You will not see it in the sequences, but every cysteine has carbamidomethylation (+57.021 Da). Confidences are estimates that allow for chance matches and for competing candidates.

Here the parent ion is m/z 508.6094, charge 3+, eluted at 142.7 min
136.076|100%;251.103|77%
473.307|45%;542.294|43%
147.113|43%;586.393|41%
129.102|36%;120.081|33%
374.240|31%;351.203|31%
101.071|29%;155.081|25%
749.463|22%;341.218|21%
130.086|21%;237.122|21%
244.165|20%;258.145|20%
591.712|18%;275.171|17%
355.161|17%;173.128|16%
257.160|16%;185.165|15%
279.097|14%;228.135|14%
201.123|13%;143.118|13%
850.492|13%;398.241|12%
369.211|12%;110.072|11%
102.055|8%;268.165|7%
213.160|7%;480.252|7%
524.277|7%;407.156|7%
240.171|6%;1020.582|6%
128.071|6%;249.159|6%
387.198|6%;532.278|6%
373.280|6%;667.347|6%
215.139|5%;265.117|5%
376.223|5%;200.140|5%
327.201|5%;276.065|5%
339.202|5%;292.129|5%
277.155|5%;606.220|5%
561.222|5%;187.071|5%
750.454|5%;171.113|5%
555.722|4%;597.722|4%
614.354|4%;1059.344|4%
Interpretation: DYQPGITYIVVQK [high]
Modifications: none; Molecular formula: C71H110N16O21; Intensity explained: 66%; Stretches of unproven order: D1-Y2, P4-T7
Assigned peaks: immonium Q at 101.071, y1-H2O at 129.102, y1-NH3 at 130.086, immonium Y at 136.076, GI-CO internal at 143.118, y1 at 147.113, PG internal at 155.081, GI internal at 171.113, IV-CO internal at 185.165, VQ-CO internal at 200.140, IV internal at 213.160, IT internal at 215.139, VQ internal at 228.135, TY-CO internal at 237.122, YI-CO internal at 249.159, a2 at 251.103, y2-H2O at 257.160, y2-NH3 at 258.145, TY internal at 265.117, PGI internal at 268.165, y2 at 275.171, YI internal at 277.155, b2 at 279.097, YQ internal at 292.129, VVQ internal at 327.201, PGIT internal at 369.211, y3 at 374.240, YIV internal at 376.223, b3 at 407.156, y4 at 473.307, PGITY internal at 532.278, y5 at 586.393, y11-H2O++ at 614.354, y6 at 749.463

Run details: The sample comes from Homo sapiens. Conditions of this sample: material: colorectal tissue, microdissected cells (FFPE); clinical group: normal mucosa. The proteins had been digested by trypsin. Method used for fragmentation: HCD.